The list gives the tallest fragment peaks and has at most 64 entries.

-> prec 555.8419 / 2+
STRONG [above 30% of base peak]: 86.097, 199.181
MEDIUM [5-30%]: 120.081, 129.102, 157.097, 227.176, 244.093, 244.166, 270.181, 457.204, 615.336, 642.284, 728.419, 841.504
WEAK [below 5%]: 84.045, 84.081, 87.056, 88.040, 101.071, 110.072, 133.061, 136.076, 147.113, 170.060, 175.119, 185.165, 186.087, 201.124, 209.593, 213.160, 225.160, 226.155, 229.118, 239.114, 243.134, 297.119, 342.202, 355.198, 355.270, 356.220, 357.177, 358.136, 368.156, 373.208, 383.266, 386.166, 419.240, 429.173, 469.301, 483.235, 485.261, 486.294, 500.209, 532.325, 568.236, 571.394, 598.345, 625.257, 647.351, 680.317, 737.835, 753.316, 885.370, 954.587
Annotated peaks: {"84.045": "imm E-H2O", "84.081": "imm K-NH3", "86.097": "imm L/I", "129.102": "a2+", "147.113": "y1+", "157.097": "b2+", "185.165": "internal-VI-CO", "199.181": "internal-IL-CO", "213.160": "internal-VI", "226.155": "y2-H2O+", "227.176": "internal-IL", "243.134": "internal-IE", "244.166": "y2+", "270.181": "b3+", "355.198": "y3-H2O+", "355.270": "a4+", "356.220": "internal-LIE", "373.208": "y3+", "383.266": "b4+", "469.301": "internal-ILIE", "485.261": "internal-IELE", "486.294": "y4+", "615.336": "y5+", "728.419": "y6+", "841.504": "y7+", "954.587": "y8+"}
Leading candidate: GVILIELEPK (confidence 99%)
Modified residues: none
Calculated mass: 1109.6696 Da
Precursor mass error: -0.3 ppm
Share of listed intensity explained: 72%
Backbone bonds with an ion: 8 of 9
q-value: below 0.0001
From protein: DNA topoisomerase 4 subunit A (parC, Q0K8C4)
Residues: 701-710
Taxon: Cupriavidus necator
Observed mass: 1109.669 Da

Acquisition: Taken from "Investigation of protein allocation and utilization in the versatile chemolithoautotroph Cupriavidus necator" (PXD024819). The sample derives from Cupriavidus necator H16. Proteins were subjected to digestion with trypsin. MS/MS on Q Exactive HF, fragmentation by HCD.